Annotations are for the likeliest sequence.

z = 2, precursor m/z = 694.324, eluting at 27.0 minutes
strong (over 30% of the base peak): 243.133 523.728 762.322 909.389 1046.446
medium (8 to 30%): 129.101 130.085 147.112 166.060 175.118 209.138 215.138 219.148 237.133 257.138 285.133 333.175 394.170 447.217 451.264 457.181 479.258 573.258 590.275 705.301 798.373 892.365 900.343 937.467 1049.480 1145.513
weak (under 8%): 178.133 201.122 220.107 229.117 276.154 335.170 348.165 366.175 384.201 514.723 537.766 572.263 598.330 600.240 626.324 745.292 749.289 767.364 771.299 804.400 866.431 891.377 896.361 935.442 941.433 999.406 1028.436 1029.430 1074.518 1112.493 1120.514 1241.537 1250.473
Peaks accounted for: 129.101 -> y1-H2O | 130.085 -> y1-NH3 | 147.112 -> y1 | 201.122 -> int. EV-CO | 209.138 -> int. VH-CO | 215.138 -> a2 | 229.117 -> int. EV | 237.133 -> int. VH | 243.133 -> b2 | 257.138 -> int. HF-CO | 276.154 -> y2 | 285.133 -> int. HF | 333.175 -> y3 | 348.165 -> int. EVH-H2O | 366.175 -> int. EVH | 384.201 -> int. VHF | 447.217 -> y4 | 451.264 -> a4 | 457.181 -> int. HFGD | 479.258 -> b4 | 514.723 -> y9-H2O++ | 523.728 -> y9++ | 572.263 -> y5-H2O | 573.258 -> y10++ | 590.275 -> y5 | 598.330 -> a5 | 626.324 -> b5 | 705.301 -> y6 | 745.292 -> y7-NH3 | 762.322 -> y7 | 798.373 -> b7 | 891.377 -> y8-H2O | 892.365 -> y8-NH3 | 909.389 -> y8 | 941.433 -> b8 | 1028.436 -> y9-H2O | 1029.430 -> y9-NH3 | 1046.446 -> y9 | 1112.493 -> b10 | 1145.513 -> y10 | 1241.537 -> b11
Possible peptides:
1. IEVHFGDE(me)NGEK	0.90
Chemical formula: C60H90N16O22; Calculated monoisotopic mass: 1386.6416 Da; Matched intensity: 82%; Organism: Flavobacterium johnsoniae; Observed mass: 1386.633 Da

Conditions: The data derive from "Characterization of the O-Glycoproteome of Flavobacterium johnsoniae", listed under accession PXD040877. In terms of species, the sample is from Flavobacterium johnsoniae UW101. The sample: strain: UW101; material: soluble fraction; extract: SDS-PAGE gel bands, trypsin digest. Proteins were cut into peptides with trypsin. Data were collected on Orbitrap Fusion Lumos.